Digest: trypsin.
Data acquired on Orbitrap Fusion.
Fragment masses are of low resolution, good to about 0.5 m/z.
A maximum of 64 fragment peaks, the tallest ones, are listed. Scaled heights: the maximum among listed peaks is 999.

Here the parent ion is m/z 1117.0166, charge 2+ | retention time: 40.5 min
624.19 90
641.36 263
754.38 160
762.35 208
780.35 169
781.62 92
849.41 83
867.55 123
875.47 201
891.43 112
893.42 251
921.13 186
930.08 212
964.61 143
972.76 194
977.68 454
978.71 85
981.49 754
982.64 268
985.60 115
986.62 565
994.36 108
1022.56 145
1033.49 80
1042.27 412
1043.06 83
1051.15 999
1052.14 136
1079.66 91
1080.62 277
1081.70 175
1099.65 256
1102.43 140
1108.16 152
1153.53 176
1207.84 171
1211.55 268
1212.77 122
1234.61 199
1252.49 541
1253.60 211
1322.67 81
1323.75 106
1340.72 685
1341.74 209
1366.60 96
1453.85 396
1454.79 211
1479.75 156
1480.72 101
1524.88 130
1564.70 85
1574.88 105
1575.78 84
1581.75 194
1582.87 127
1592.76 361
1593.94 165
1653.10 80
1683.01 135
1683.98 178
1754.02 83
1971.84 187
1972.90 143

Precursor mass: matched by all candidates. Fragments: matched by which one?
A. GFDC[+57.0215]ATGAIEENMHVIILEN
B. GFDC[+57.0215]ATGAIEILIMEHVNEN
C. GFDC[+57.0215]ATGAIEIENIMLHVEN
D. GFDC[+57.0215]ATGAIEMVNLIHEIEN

D, sequence GFDC[+57.0215]ATGAIEMVNLIHEIEN. Matching b and y ions: 14 for A, 14 for B, 13 for C and 24 for D.

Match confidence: confident, 99%
Marked peaks: a6 or y5-17 at 624.19, y5 at 641.36, y6 at 754.38, b8-18 at 762.35, b8 at 780.35, y7-18 at 849.41, y7 at 867.55, b9-18 at 875.47, b9 at 893.42, b17^2 at 930.08, b18-18^2 at 977.68, y8 at 981.49, y8+i at 982.64, b18^2 at 986.62, b10 at 1022.56, b19^2 at 1051.15, y9 at 1080.62, y9+i at 1081.70, p-18^2 at 1108.16, b11 at 1153.53, y10 at 1211.55, b12-18 at 1234.61, b12 at 1252.49, b12+i at 1253.60, y11-18 at 1322.67, y11 at 1340.72, y11+i at 1341.74, b13 at 1366.60, y12 at 1453.85, y12+i at 1454.79, b14 at 1479.75, b14+i at 1480.72, y13 at 1524.88, y14-17 or a15 at 1564.70, b15-18 at 1574.88, b15-18+i at 1575.78, y14 at 1581.75, y14+i at 1582.87, b15 at 1592.76, b15+i at 1593.94, y15 at 1683.01, y16 at 1754.02, b18 at 1971.84, b18+i at 1972.90